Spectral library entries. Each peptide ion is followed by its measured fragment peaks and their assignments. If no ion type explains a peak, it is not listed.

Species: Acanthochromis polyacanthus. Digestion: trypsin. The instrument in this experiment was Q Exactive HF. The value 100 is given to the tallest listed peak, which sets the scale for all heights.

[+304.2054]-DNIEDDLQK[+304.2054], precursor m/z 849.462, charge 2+
<peaks>
101.072(9) imm. Q
305.211(33) cleaved tag
420.238(100) b1
451.316(64) y1
506.291(9) a2
534.281(48) b2
562.352(11) y2-NH3
579.376(12) y2
619.370(25) a3
647.365(37) b3
692.459(30) y3
776.408(23) b4
807.487(20) y4
891.437(32) b5
922.520(10) y5
1006.462(55) b6
1051.554(12) y6
1119.546(21) b7
1247.610(21) b8
1278.685(16) y8
</peaks>
Posterior probability: 99%

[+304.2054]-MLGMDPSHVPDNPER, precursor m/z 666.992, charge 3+
<peaks>
110.072(100) imm. H
175.119(17) y1
209.140(7) internal HV-CO
237.136(6) internal HV
304.141(5) internal PSH-H2O
305.210(9) cleaved tag
322.152(7) internal PSH
384.188(5) y3-NH3
436.251(13) b1
498.229(5) y4-NH3
515.258(27) y4
549.337(7) b2
606.357(8) b3
727.337(57) y6
826.406(12) y7
852.426(25) b5
1018.499(8) b7-H2O
1036.502(9) b7
</peaks>
Posterior probability: 99%